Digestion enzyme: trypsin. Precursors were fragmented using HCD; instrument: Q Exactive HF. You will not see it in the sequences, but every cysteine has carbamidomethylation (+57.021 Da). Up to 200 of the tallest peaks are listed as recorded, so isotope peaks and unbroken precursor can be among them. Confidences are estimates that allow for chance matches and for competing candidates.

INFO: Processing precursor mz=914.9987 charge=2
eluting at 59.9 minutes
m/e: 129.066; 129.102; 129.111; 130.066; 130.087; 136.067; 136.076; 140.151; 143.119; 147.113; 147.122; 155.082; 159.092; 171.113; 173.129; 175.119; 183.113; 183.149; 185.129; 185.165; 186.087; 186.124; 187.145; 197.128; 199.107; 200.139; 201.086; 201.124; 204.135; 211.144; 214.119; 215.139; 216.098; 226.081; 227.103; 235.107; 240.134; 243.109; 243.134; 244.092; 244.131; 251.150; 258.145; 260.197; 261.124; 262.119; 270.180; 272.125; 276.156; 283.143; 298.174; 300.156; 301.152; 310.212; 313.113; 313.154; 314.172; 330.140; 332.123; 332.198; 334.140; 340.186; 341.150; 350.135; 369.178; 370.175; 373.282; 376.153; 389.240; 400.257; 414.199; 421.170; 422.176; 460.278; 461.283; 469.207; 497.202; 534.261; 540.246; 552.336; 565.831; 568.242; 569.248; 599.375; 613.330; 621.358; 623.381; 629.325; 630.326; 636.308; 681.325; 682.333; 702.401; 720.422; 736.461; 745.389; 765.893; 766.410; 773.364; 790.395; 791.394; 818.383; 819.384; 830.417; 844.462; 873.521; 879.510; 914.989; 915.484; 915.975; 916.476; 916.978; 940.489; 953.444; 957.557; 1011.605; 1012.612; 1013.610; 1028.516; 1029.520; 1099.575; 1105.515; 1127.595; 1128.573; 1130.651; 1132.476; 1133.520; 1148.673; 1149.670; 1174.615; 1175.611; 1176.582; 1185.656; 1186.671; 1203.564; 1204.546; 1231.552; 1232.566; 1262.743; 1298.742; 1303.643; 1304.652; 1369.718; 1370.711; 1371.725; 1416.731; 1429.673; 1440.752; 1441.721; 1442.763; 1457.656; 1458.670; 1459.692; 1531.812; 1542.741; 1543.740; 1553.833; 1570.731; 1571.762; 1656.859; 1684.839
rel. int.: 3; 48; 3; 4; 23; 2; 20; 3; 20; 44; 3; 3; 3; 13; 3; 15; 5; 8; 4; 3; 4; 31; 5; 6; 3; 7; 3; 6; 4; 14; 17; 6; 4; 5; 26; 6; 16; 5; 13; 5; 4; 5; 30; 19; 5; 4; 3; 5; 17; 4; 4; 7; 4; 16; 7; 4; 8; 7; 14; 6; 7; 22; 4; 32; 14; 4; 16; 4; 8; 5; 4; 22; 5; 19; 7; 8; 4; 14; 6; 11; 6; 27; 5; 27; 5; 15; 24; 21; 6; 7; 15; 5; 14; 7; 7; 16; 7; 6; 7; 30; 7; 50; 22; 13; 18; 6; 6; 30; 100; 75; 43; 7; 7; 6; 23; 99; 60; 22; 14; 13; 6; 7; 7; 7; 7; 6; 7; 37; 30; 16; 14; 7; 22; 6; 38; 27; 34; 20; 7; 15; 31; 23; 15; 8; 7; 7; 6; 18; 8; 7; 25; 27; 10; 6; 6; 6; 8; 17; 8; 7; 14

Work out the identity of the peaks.
129.102: y1-H2O | 130.087: y1-NH3 | 147.113: y1 | 235.107: b2 | 258.145: y2-H2O | 276.156: y2 | 310.212: PLV internal | 314.172: LEA internal | 332.123: b3-H2O | 332.198: FAL internal | 334.140: DFA internal | 350.135: b3 | 389.240: y3 | 421.170: SDFA internal | 422.176: SDFA internal+i | 460.278: y4 | 461.283: y4+i | 469.207: a4 | 497.202: b4 | 540.246: a5 | 552.336: PLVLE internal | 565.831: y10-H2O^2 | 568.242: b5 | 569.248: b5+i | 623.381: PLVLEA internal | 681.325: b6 | 682.333: b6+i | 702.401: y6 | 818.383: b7 | 819.384: b7+i | 1011.605: y9 | 1012.612: y9+i | 1013.610: y9+2i | 1028.516: b9 | 1029.520: b9+i | 1127.595: b10 | 1130.651: y10-H2O | 1148.673: y10 | 1149.670: y10+i | 1369.718: b12 | 1370.711: b12+i | 1371.725: b12+2i | 1440.752: b13 | 1553.833: b14

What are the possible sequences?
FSDFALHPLVLEALEK
Estimated confidence: 0.99

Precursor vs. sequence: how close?
Against the calculated m/z of 914.9958, the error is +3.1 ppm.

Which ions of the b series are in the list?
b2, b3, b4, b5, b6, b7, b9, b10, b12, b13 and b14.